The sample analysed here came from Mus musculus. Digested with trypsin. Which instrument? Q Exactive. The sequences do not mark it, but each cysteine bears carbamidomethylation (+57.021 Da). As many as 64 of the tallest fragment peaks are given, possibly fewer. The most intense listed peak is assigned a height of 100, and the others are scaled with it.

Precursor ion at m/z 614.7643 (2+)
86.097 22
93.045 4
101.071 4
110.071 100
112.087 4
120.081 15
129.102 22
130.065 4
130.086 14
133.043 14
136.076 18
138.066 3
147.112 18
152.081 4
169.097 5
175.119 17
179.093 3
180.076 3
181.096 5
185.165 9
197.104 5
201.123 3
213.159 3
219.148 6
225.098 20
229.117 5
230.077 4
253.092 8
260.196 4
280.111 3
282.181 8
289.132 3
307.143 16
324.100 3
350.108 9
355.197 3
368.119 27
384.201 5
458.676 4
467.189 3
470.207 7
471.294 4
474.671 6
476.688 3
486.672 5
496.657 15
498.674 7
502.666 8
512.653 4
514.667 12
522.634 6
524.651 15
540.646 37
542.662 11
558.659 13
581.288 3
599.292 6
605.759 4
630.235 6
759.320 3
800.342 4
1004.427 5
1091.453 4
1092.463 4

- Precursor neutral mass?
  Neutral mass = 2 × (m/z − 1.00728) = 1227.514 Da.

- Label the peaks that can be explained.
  {"147.112": "y1 +K", "307.143": "y2 +C", "470.207": "y3 +Y", "630.235": "y4 +C", "800.342": "y6 +GL", "1004.427": "y8 +GF", "1091.453": "y9 +S", "225.098": "b2 +HS", "599.292": "b6", "759.320": "b7 +C", "129.102": "y1-H2O", "130.086": "y1-NH3", "289.132": "y2-H2O", "197.104": "a2", "605.759": "p-H2O(2+)", "324.100": "CY internal", "86.097": "L/I immonium", "110.071": "H immonium", "120.081": "F immonium", "133.043": "C(cam) immonium", "136.076": "Y immonium", "1092.463": "y9 M+1"}

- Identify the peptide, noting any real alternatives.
  HSGFGLCYCK (99%)

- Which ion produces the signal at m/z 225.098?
  m/z 225.098 is assigned as b2, that is, the first 2 residues (HS), charge 1+.